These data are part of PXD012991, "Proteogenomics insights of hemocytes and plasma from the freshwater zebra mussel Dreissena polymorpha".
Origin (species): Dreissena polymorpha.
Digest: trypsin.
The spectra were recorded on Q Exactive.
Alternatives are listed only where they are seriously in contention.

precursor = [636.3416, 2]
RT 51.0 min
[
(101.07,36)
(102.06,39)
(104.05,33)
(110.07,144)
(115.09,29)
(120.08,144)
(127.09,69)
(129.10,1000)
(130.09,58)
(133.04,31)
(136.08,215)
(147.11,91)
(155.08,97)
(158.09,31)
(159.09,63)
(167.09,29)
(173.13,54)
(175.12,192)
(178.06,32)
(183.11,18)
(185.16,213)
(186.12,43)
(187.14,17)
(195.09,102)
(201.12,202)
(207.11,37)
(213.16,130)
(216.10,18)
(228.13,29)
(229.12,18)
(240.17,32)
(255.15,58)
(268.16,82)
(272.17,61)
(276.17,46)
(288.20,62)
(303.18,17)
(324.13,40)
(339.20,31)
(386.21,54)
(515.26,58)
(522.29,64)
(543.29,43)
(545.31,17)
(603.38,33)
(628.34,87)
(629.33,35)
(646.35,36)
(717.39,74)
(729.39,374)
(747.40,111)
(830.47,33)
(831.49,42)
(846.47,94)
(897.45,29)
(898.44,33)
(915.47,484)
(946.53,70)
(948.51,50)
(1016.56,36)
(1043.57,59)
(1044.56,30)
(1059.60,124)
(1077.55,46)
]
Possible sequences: {"DIKWTIENPR": 0.99}
Elemental formula: C57H90N16O17
Mass error: +1.3 ppm
Explained intensity: 34%
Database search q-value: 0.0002
From protein: Staphylococcal nuclease domain-containing protein 1 (DPMN_051193, A0A9D4CJC2)
Residues: 171-180
Protein's organism: Dreissena polymorpha
Order taken from the database: D1-I2
Peaks accounted for: y7 915.47 | y6 729.39 | a2 201.12 | y1 175.12 | y5 628.34 | y8(2+) 522.29 | Imm-W 159.09 | y2 272.17 | y8 1043.57 | y2-NH3 255.15 | y4 515.26 | y3 386.21 | b4 543.29 | Imm-E 102.06 | y7-NH3 898.44 | y1-NH3 158.09 | b3-H2O 339.20 | y7-H2O 897.45 | b2 229.12